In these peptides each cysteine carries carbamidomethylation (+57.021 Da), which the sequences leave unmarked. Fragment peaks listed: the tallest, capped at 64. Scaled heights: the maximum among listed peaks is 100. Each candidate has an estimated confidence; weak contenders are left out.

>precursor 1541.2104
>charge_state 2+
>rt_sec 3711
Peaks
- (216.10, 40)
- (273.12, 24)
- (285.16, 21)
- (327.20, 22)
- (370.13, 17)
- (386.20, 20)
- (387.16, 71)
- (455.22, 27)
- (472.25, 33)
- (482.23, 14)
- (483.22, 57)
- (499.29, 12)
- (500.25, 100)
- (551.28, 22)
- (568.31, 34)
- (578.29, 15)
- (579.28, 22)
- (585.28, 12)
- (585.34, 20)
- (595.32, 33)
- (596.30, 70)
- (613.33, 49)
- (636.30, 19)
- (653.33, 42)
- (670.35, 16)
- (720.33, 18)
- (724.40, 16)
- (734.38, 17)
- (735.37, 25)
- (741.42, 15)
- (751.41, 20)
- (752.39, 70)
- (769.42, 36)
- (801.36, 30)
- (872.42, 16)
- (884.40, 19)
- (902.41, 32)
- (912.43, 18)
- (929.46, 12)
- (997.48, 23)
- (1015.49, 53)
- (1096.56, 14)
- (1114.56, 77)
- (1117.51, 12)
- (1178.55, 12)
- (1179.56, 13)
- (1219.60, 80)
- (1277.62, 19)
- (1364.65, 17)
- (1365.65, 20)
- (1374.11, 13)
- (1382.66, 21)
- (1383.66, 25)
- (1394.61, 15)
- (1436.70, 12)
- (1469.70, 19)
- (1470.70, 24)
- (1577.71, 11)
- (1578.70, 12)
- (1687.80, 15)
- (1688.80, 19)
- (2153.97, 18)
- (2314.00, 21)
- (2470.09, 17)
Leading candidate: NTGNLLGVCGMNYFASYPTKEESETLVS
Match confidence: 90%
Calculated mass: 3080.4107 Da; Mass error: -1.4 ppm; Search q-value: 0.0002; Measured neutral mass: 3080.406 Da
Ion assignments: {"b2": 216.10, "b3": 273.12, "internal GNL": 285.16, "internal PTK": 327.20, "b4-NH3": 370.13, "internal TGNL": 386.20, "b4": 387.16, "a5": 472.25, "b5-NH3": 483.22, "b5": 500.25, "internal PTKEE": 585.28, "a6": 585.34, "b6-H2O": 595.32, "b6-NH3": 596.30, "b6": 613.33, "b7-NH3": 653.33, "b7": 670.35, "a8": 741.42, "b8-H2O": 751.41, "b8-NH3": 752.39, "b8": 769.42, "b9-NH3": 912.43, "b9": 929.46, "b11": 1117.51, "y11": 1219.60, "y12-H2O": 1364.65, "y12-NH3": 1365.65, "b25-NH3++": 1374.11, "y12": 1382.66, "y12 M+1": 1383.66, "b13": 1394.61, "y13": 1469.70, "y13 M+1": 1470.70, "y15": 1687.80, "y15 M+1": 1688.80}

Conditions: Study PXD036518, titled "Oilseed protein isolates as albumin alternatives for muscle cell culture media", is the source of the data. Experimental condition: organism: Glycine max; material: soybean protein isolate; extract: alkaline extraction, acid precipitation, soluble at pH 7.2, ultrafiltration 3 kDa. Peptides were generated by digestion with trypsin. Recorded with HCD fragmentation (instrument: Orbitrap Exploris 480).